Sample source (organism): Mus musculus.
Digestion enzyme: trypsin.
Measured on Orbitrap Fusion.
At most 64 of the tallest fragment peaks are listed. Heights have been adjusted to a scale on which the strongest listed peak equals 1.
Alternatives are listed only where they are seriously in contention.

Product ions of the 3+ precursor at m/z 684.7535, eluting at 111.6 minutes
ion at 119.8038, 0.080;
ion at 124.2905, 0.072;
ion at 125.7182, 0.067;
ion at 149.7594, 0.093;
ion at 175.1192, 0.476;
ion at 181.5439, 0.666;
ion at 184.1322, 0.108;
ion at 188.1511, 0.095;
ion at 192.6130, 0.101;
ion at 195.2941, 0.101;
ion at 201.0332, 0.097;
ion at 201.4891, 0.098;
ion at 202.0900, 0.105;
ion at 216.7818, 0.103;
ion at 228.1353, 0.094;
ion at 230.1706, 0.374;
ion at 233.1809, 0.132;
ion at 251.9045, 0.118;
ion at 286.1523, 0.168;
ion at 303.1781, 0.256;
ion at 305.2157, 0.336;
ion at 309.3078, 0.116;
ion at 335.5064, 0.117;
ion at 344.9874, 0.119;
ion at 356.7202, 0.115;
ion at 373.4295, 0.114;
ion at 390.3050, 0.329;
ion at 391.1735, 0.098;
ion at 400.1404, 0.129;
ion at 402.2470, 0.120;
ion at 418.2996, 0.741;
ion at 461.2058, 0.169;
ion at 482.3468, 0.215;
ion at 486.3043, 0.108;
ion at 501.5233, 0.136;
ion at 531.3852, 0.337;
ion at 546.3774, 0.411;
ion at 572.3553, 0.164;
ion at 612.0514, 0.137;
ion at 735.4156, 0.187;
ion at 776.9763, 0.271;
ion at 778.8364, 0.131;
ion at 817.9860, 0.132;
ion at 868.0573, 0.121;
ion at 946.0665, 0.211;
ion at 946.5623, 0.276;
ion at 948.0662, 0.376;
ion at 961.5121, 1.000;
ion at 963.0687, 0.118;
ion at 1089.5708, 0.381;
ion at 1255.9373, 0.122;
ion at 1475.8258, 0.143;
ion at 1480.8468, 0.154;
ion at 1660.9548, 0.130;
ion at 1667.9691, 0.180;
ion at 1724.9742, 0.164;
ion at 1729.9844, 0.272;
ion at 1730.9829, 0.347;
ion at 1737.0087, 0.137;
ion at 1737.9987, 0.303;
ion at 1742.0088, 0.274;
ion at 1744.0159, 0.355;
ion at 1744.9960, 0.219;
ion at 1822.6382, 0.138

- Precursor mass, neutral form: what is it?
  2051.239 Da, where the mass equals 3 times (m/z − 1.00728).

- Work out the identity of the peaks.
  175.1192 = y1; 303.1781 = y2; 402.2470 = y3; 572.3553 = y5; 735.4156 = y6; 961.5121 = y8; 1089.5708 = y9; 817.9860 = y11++; 418.2996 = b1; 531.3852 = b2; 482.3468 = b3++; 546.3774 = b4++; 286.1523 = y2-NH3; 390.3050 = a1; 461.2058 = internal PEYA; 305.2157 = intact tag

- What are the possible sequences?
  (tmtpro)-IIK(tmtpro)QPEYAVVQR 0.99

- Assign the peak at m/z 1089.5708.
  The ion at m/z 1089.5708 is y9, corresponding to the last 9 residues (QPEYAVVQR), charge 1+.

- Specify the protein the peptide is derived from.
  Neuronal cell adhesion molecule (Nrcam, Q810U4), residues 542 to 553.

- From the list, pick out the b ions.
  b1, b2, b3 and b4.